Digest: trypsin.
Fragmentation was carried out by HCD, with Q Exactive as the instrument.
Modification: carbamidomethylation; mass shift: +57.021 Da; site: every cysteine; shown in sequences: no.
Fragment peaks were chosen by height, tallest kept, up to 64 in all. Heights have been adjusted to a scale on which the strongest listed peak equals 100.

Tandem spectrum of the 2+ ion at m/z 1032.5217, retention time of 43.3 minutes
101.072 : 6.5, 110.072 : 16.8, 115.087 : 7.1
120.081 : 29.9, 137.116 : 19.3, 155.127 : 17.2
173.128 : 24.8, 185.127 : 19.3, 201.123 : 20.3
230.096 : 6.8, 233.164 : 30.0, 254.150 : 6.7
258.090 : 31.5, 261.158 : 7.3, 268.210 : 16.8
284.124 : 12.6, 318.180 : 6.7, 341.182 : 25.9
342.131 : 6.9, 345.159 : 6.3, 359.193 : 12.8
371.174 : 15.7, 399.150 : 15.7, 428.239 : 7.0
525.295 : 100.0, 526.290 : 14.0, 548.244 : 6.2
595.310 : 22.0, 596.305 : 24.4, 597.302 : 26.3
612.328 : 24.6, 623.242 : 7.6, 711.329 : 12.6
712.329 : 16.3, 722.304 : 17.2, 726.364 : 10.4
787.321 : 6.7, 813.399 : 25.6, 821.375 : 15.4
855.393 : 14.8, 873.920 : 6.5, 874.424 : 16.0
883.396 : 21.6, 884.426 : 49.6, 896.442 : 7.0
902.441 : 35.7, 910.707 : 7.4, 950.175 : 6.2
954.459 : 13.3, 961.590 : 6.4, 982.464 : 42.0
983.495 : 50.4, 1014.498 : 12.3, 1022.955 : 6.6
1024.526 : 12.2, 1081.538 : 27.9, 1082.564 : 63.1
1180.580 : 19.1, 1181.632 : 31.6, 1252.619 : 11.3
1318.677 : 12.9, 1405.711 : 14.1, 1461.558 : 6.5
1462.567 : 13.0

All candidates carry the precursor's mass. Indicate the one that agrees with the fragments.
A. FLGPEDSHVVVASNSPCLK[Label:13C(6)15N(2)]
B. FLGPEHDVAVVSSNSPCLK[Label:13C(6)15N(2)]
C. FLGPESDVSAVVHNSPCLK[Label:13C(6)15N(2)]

It is A, FLGPEDSHVVVASNSPCLK[Label:13C(6)15N(2)]. Count the b and y ions that match: 21 for A, 11 for B and 11 for C.

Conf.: very high
Fragment assignments: {"525.295": "y4", "1082.564": "y10", "983.495": "y9", "884.426": "y8", "982.464": "b9", "902.441": "y17^2", "1181.632": "y11", "258.090": "int PC", "233.164": "a2", "120.081": "imm. F", "1081.538": "b10", "813.399": "y7", "612.328": "y5", "595.310": "y5-17", "883.396": "b8", "137.116": "y1-18", "1180.580": "b11", "155.127": "y1", "110.072": "imm. H", "268.210": "y2", "371.174": "int PCL", "399.150": "int GPED", "855.393": "a8", "1405.711": "y13", "954.459": "a9", "1318.677": "y12", "284.124": "int GPE", "726.364": "y6", "261.158": "b2", "428.239": "y3", "230.096": "int PC-28", "318.180": "b3", "873.920": "y16^2"}